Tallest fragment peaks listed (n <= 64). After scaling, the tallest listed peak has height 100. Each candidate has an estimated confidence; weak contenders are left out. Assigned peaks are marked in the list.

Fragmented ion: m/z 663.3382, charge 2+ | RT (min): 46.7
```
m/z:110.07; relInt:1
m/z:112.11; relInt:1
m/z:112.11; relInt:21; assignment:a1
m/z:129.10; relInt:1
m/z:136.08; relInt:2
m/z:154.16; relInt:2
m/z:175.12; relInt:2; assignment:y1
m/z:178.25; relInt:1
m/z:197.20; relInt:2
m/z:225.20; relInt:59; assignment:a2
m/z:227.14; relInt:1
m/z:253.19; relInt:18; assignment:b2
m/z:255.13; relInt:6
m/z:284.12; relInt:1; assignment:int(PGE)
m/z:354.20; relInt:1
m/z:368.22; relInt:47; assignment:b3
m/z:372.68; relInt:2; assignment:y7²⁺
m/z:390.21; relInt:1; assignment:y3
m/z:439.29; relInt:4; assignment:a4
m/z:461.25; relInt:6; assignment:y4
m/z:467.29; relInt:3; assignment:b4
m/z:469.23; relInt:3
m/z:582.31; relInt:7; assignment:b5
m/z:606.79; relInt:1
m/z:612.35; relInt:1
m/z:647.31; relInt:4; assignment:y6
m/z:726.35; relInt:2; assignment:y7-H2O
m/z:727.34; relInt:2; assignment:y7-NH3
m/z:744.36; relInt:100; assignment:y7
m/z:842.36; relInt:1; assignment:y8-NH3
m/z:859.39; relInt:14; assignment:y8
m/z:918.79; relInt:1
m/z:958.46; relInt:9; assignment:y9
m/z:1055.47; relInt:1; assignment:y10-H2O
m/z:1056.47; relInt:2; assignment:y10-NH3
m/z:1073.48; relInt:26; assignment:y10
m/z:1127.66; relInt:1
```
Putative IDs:
- (+26)-LLDVDPGEATNR (medium, 70%)
Observed mass: 1324.662 Da

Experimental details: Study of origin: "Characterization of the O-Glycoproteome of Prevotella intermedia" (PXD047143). Derived from Prevotella intermedia ATCC 25611 = DSM 20706. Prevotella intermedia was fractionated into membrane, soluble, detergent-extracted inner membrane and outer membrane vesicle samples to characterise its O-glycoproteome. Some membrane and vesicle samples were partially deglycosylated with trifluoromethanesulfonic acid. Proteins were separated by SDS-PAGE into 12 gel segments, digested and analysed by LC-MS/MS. Sample conditions: strain: ATCC 25611. The enzyme used for digestion was trypsin. MS/MS acquired on Orbitrap Fusion Lumos.